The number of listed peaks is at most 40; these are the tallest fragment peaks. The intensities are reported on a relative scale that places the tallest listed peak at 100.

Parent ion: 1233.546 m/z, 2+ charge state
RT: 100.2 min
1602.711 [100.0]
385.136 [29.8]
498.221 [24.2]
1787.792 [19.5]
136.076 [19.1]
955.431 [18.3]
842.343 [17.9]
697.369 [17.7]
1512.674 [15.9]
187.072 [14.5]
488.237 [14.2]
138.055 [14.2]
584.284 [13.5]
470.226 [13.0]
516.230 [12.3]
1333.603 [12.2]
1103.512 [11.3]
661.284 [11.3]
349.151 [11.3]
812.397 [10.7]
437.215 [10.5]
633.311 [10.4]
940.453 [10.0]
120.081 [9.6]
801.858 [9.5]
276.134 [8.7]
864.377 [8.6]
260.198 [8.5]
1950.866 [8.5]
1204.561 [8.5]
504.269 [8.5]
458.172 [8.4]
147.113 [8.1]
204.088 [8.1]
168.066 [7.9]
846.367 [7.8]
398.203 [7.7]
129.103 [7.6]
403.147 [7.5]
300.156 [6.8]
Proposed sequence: ESEGLYGQPGDETYQDIFRDF (very strong)
Modifications: none | Chemical formula: C109H152N26O40 | Theoretical neutral mass: 2465.0659 Da | Bonds covered: 12 of 20 | From protein: Arf-GAP with coiled-coil, ANK repeat and PH domain-containing protein 2 (ACAP2, Q15057) | Species: Homo sapiens | Measured neutral mass: 2465.077 Da | Order not shown by the fragments: E1-G4, G7-Q8, P9-D11, R19-F21
Matched peaks: 120.081 (imm F), 136.076 (imm Y), 187.072 (EG internal), 300.156 (EGL internal), 349.151 (YGQ internal), 385.136 (b4-H2O), 403.147 (b4), 437.215 (y3), 488.237 (a5), 498.221 (b5-H2O), 516.230 (b5), 584.284 (y4), 661.284 (b6-H2O), 697.369 (y5), 801.858 (y13++), 812.397 (y6), 846.367 (b8-H2O), 864.377 (b8), 940.453 (y7), 1103.512 (y8), 1204.561 (y9), 1333.603 (y10), 1602.711 (y13), 1787.792 (y15), 1950.866 (y16)

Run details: Organism: Homo sapiens. Experimental condition: material: bladder tissue; method: LC-MS/MS, Q Exactive HF. Fragmentation mode: HCD.